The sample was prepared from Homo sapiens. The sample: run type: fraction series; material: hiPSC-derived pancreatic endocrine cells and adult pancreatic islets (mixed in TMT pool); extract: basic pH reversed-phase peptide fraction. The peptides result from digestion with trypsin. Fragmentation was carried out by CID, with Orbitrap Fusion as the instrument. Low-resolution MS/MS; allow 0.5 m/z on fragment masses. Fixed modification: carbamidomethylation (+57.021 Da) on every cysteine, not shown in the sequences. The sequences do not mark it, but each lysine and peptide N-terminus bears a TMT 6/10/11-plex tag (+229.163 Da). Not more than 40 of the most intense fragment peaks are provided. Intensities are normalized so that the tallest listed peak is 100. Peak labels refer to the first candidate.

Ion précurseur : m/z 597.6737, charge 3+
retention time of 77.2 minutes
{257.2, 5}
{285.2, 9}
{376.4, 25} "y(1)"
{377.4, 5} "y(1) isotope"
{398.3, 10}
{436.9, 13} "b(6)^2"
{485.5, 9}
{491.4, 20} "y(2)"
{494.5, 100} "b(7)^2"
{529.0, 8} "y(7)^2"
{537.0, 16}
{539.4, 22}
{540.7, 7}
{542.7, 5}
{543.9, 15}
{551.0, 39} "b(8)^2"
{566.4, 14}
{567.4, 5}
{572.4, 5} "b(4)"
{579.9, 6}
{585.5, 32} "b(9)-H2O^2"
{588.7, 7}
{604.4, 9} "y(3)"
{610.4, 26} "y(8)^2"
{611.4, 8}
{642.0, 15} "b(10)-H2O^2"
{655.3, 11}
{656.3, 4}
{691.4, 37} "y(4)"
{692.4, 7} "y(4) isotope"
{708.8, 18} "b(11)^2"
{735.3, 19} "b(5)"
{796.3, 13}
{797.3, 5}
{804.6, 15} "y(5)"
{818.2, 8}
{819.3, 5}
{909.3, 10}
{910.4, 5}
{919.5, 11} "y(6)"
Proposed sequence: GLTAYHDISLDK
Match confidence: very strong, 99%
Modifications: only the fixed ones; Chemical formula: C75[13C]8H133N17[15N]2O24; Matched intensity: 67%; Backbone bonds with an ion: 8 of 11; Precursor neutral mass: 1789.999 Da